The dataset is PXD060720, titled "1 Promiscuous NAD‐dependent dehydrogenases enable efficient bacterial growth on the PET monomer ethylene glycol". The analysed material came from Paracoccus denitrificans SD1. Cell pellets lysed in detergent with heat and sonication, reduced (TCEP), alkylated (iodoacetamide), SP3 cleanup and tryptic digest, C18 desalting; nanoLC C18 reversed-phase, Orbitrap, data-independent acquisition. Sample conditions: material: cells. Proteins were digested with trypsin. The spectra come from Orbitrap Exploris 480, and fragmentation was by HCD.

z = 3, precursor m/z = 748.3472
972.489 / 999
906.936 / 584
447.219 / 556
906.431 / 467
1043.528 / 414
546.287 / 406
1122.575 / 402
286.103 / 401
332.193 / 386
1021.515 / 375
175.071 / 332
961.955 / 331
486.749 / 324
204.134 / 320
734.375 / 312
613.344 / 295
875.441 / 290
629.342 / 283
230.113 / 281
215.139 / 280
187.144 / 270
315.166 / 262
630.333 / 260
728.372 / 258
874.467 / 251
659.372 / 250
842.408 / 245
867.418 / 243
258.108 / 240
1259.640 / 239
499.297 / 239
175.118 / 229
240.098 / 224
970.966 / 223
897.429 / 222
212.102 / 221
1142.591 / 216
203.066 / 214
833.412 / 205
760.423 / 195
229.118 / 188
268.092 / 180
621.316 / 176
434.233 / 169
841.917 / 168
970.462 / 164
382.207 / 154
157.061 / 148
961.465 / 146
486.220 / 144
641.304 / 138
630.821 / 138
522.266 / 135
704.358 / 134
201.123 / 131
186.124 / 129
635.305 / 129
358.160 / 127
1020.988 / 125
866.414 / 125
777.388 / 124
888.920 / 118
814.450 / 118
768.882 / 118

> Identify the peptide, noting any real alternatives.
DSTQEEFFHTFNTLVDQGK - 99%

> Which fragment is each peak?
906.936: y15^2 13C | 447.219: y4 | 906.431: y15^2 | 546.287: y5 | 1122.575: y10 | 286.103: b3-18 | 332.193: y3 | 175.071: a2 | 961.955: y16-17^2 | 204.134: y2 | 230.113: internal TQ | 215.139: internal TL | 187.144: internal TL-28 | 315.166: y3-17 | 874.467: y8 | 659.372: y6 | 258.108: internal QE | 1259.640: y11 | 240.098: internal QE-18 | 970.966: y16^2 13C | 897.429: y15-18^2 | 212.102: internal TQ-18 | 203.066: b2 | 760.423: y7 | 621.316: y11-18^2 | 841.917: y14^2 | 970.462: y16^2 | 961.465: y16-18^2 | 186.124: y2-18 | 1020.988: y17^2 | 777.388: y13^2 | 768.882: y13-17^2
Probable co-eluting peptide: LDEQPGLNVGYLAYNTTVAPFDNPQVR (4+), giving 175.118: y1 | 229.118: b2 | 358.160: b3 | 486.220: b4 | 499.297: y4 | 613.344: y5 | 728.372: y6 | 867.418: b8 | 875.441: y7 | 972.489: y8 | 1043.528: y9 | 1142.591: y10